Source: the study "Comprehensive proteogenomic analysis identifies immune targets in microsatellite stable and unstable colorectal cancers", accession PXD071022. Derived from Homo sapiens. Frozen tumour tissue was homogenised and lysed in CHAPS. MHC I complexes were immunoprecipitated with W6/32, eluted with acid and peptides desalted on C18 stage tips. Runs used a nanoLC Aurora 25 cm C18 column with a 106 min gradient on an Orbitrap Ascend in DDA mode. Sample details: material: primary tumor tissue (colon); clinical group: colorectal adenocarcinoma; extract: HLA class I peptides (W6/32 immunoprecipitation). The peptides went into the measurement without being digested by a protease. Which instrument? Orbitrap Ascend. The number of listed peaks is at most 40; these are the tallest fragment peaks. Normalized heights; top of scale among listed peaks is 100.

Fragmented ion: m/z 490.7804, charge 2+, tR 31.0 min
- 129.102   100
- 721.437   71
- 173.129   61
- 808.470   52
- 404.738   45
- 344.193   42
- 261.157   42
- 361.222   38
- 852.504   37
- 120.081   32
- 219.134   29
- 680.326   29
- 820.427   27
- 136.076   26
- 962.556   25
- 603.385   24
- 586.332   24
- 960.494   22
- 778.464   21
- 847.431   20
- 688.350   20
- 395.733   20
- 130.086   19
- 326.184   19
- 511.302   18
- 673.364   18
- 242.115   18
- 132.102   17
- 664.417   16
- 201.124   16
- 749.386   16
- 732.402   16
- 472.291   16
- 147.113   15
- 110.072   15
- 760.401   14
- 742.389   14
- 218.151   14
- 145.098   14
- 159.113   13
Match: ATSPLHINK
Confidence in the match: 99%
Also possible: n/a
Modifications: none; Theoretical neutral mass: 979.5451 Da; Intensity explained: 43%; Cleavages seen: 5 of 8; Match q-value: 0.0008; From protein: Kinesin-like protein KIF16B (KIF16B, Q96L93); Residues: 1279-1287; Protein's organism: Homo sapiens; Precursor neutral mass: 979.546 Da
Fragment matches:
| m/z | ion |
|---|---|
| 110.072 | H immonium |
| 129.102 | y1-H2O |
| 130.086 | y1-NH3 |
| 145.098 | a2 |
| 147.113 | y1 |
| 242.115 | b3-H2O |
| 261.157 | y2 |
| 361.222 | y6 2+ |
| 395.733 | y7-H2O 2+ |
| 404.738 | y7 2+ |
| 511.302 | y4 |
| 721.437 | y6 |
| 808.470 | y7 |
Looks chimeric with: RTISQSSSL, 2+, precursor 489.77. Ions: y1 132.102, y2 219.134, b5 586.332, b6 673.364, b7 760.401, b8 847.431